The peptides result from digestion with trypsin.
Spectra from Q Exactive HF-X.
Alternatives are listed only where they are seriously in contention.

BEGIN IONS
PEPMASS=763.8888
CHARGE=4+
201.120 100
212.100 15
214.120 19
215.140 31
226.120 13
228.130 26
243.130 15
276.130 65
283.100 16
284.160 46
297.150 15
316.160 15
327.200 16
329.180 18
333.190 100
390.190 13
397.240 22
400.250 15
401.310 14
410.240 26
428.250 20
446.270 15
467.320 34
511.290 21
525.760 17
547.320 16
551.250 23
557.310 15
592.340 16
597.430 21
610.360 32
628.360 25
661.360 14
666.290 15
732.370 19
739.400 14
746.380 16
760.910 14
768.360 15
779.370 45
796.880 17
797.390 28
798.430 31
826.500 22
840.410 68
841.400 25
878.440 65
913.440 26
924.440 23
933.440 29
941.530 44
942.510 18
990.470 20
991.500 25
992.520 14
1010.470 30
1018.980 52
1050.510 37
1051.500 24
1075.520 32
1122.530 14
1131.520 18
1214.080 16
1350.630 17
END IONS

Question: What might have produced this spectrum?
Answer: TVTLGGVFQLGNWSELNSVHDHNTIWK
How sure: very high, 99%

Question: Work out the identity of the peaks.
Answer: y2 at 333.190 | y3 at 446.270 | y4 at 547.320 | y5 at 661.360 | y6 at 798.430 | y7 at 913.440 | y8 at 1050.510 | y8++ at 525.760 | y11 at 1350.630 | y12++ at 732.370 | y13++ at 796.880 | y14++ at 840.410 | y15++ at 933.440 | y16++ at 990.470 | y17++ at 1018.980 | y18++ at 1075.520 | b2 at 201.120 | b7 at 628.360 | y2-NH3 at 316.160 | y15-H2O++ at 924.440 | y17-NH3++ at 1010.470 | b3-H2O at 284.160 | b4-H2O at 397.240 | b6-H2O at 511.290 | b7-H2O at 610.360 | internal EL at 243.130 | internal FQ at 276.130 | internal LGGV at 327.200 | internal NTI at 329.180

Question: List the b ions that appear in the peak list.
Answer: b2 and b7.

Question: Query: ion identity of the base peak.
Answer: The identity of the m/z 333.190 peak is y2: the last 2 residues (WK), charge 1+.